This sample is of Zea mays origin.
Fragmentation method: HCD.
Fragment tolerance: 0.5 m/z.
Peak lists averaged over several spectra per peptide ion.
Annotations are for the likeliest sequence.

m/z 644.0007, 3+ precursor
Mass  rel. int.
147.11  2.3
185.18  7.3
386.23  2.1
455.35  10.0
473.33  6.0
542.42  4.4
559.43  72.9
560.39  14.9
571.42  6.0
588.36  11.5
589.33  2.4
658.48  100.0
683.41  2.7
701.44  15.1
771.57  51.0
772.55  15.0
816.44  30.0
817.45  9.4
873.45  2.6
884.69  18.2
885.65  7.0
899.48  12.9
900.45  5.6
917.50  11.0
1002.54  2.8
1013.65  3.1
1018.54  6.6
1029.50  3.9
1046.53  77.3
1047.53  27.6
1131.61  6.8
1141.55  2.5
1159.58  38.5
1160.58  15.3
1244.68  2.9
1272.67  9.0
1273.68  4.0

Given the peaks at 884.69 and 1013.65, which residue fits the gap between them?
A residue mass of 129.04, that of glutamate (E), matches the observed gap of 128.96.

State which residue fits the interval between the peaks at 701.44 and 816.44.
Observed 115.00, residue mass 115.03, matched to aspartate (D).

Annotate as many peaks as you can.
658.48  y6
1046.53  b9
559.43  y5
771.57  y7
1159.58  b10
816.44  b7
1047.53  b9 isotope
884.69  y8
1160.58  b10 isotope
701.44  b6
772.55  y7 isotope
560.39  y5 isotope
899.48  b8-H2O or y16-H2O++
588.36  b5
917.50  b8
455.35  y4-NH3
817.45  b7 isotope
1272.67  b11
885.65  y8 isotope
473.33  a4
542.42  y5-NH3
1273.68  b11 isotope
1029.50  b9-NH3
1013.65  y9
683.41  b6-H2O
1141.55  b10-H2O
589.33  b5 isotope
386.23  b3

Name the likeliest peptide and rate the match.
NRDDSIDTELLVSPSIR 99%

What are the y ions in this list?
y5, y6, y7, y8 and y9.

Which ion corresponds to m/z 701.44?
m/z 701.44: b6, the first 6 residues (NRDDSI), charge 1+.

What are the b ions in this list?
b3, b5, b6, b7, b8, b9, b10 and b11.